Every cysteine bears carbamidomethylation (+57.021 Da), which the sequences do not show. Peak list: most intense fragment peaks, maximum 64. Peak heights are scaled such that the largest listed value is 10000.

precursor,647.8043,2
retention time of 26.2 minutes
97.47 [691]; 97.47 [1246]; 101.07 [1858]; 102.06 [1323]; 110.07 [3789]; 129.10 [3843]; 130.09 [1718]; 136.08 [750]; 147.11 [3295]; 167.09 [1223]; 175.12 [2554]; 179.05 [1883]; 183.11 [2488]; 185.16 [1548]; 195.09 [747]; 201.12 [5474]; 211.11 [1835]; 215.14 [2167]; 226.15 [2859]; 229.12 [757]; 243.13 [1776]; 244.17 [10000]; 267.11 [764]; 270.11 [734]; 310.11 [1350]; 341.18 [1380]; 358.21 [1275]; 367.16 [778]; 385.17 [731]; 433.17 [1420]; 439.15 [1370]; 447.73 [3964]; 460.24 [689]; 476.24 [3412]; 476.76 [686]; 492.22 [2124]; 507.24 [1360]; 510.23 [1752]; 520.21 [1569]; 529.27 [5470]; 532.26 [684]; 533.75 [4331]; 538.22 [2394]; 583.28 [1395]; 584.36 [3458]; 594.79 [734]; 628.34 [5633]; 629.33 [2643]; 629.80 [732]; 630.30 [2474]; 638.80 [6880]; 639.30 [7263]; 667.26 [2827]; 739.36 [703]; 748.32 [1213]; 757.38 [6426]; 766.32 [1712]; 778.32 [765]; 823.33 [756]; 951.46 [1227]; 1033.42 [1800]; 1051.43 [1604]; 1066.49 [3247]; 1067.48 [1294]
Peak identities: {"y1 +K": 147.11, "y2 +P": 244.17, "y3 +N": 358.21, "y5 +GN": 529.27, "y6 +V": 628.34, "y7 +E": 757.38, "y8^2+ +H": 447.73, "y9 +G": 951.46, "y9^2+": 476.24, "y10 +N(+0.98)": 1066.49, "y10^2+": 533.75, "y11^2+ +V": 583.28, "b2 +EV": 229.12, "b5 +N(+0.98)GH": 538.22, "b6 +E": 667.26, "b7 +V": 766.32, "b10 +GNN": 1051.43, "y1-H2O": 129.10, "y1-NH3": 130.09, "y2-H2O": 226.15, "y3-NH3": 341.18, "y7-H2O": 739.36, "b2-H2O": 211.11, "b5-H2O": 520.21, "b7-H2O": 748.32, "b10-H2O": 1033.42, "a1": 102.06, "a2": 201.12, "a5": 510.23, "prec-H2O^2+": 638.80, "prec-NH3^2+": 639.30, "internal-GH-CO": 167.09, "internal-GH": 195.09, "internal-HE": 267.11, "internal-N(+0.98)GH": 310.11, "internal-N(+0.98)GHE": 439.15, "imm(H)": 110.07}
Best hit: EVN(+0.98)GHEVGNNPK
Est. probability: 0.99
PTMs: deamidation on N3 | Calculated monoisotopic mass: 1293.5949 Da | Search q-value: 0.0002 | Organism: Mus musculus | Precursor neutral mass: 1293.594 Da

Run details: Biological source: Mus musculus. Protease for the digest: trypsin. Note that the data were acquired on Q Exactive Plus with HCD fragmentation.